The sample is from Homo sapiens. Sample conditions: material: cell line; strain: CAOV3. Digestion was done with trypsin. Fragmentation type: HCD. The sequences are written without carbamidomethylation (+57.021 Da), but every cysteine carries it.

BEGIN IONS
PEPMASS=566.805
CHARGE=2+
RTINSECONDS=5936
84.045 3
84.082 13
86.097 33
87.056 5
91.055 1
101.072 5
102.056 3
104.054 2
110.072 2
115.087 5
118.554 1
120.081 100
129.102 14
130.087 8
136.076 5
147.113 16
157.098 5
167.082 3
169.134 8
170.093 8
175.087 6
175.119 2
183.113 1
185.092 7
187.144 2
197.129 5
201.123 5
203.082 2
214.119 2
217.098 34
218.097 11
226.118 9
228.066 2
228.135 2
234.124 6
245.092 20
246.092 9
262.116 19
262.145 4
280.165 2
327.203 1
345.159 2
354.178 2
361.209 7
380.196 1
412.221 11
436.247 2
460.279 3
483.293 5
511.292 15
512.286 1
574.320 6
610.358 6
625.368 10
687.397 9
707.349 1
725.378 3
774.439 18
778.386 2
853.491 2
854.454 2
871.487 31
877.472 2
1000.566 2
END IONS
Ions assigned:
mz,ion
120.081,imm. F
86.097,imm. L/I
871.487,y8
245.092,b2-NH3
262.116,b2
774.439,y7
147.113,y1
511.292,int PSLNV
129.102,y1-H2O
84.082,imm. K-NH3
412.221,int NPSL
687.397,y6
130.087,y1-NH3
185.092,int PS
361.209,y3
574.320,y5
234.124,a2
610.358,int PSLNVV
157.098,int PS-CO
87.056,imm. N
201.123,int SL
167.082,int PS-H2O
460.279,y4
228.135,int LN
436.247,y8 2+
214.119,int NV
854.454,b8-NH3
853.491,y8-H2O
183.113,int SL-H2O
327.203,int LNV
Matches:
1. FNPSLNVVDK (99%)
Monoisotopic mass: 1131.5924 Da; Intensity explained: 69%; Protein's organism: Homo sapiens